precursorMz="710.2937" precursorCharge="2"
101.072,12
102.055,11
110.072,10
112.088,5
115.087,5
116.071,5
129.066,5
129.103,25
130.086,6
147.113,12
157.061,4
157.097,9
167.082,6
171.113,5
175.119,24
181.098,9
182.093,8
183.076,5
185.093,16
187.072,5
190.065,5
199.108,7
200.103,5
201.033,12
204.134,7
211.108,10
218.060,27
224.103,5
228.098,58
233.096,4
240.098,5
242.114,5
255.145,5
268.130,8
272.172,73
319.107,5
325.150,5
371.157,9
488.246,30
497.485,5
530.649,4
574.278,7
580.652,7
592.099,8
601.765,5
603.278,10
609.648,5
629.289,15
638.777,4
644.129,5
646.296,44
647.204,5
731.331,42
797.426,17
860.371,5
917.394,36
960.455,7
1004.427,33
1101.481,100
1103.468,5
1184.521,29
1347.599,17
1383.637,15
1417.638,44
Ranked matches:
* GC(+57.02)TPSGEGADSEPR: 0.99
Theoretical neutral mass: 1418.5732 Da
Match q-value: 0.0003
Taxon: Homo sapiens
Stretches of unproven order: G1-C2, G8-A9, S11-E12
Annotation: 1101.481 (y11); 272.172 (y2); 731.331 (y7); 917.394 (y9); 1004.427 (y10); 488.246 (y4); 1184.521 (y12-H2O); 218.060 (b2); 175.119 (y1); 185.093 (int PS); 101.072 (int GA-CO); 102.055 (imm. E); 603.278 (y5); 371.157 (int PSGE); 157.097 (int PS-CO); 181.098 (int TP-H2O); 199.108 (int TP); 167.082 (int PS-H2O); 319.107 (b3); 171.113 (int TP-CO); 190.065 (a2); 255.145 (y2-NH3); 129.066 (int GA); 242.114 (int PSG); 601.765 (y12^2+); 860.371 (y8); 112.088 (imm. R-NH3); 187.072 (int GE); 224.103 (int PSG-H2O)

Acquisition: Organism of origin: Homo sapiens. Experimental condition: strain: HCT116 RAD21-mAID-mClover OsTIR1; material: chromatin-bound protein immunoprecipitate. The protease used was trypsin. Instrument used: Q Exactive. Fragments with a clear isotope pattern were recalculated as singly charged ions.